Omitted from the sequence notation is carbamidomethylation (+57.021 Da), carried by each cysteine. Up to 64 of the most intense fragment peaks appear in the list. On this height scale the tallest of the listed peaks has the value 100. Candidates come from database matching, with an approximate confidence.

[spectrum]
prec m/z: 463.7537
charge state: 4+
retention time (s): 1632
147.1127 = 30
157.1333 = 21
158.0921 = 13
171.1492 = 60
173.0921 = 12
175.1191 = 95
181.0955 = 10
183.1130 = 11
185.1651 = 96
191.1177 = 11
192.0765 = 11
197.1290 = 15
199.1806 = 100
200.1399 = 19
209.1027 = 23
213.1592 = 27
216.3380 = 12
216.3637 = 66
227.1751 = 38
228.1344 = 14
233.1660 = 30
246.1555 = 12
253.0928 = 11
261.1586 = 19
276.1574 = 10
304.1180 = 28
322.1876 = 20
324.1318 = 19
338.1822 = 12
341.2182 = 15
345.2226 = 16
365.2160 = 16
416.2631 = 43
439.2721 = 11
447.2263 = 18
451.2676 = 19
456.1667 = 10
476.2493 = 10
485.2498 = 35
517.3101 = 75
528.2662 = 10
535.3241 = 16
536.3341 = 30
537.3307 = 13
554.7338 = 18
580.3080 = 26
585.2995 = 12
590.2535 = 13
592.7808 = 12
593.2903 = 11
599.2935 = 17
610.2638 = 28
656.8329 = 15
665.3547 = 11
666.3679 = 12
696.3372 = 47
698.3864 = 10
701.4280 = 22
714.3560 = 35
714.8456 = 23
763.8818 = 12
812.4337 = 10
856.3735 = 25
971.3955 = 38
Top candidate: LLVVDKETDEELHRR (firm, 99%)
Calculated monoisotopic mass: 1850.9850 Da; Intensity explained: 23%; Bonds covered: 8 of 14; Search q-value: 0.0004; Protein's organism: Bos taurus; Order not shown by the fragments: T8-R14
Ion assignments: 158.0921 y(1)-NH3, 175.1191 y(1), 199.1806 a(2), 227.1751 b(2), 528.2662 y(8)^2, 580.3080 y(14)^3, 592.7808 y(9)^2, 656.8329 y(10)^2, 714.3560 y(11)^2, 763.8818 y(12)^2

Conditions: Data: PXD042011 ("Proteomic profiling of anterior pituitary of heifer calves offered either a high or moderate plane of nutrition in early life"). The biological source of the sample is Bos taurus. The digest was prepared with trypsin. Measured on Q Exactive HF (HCD).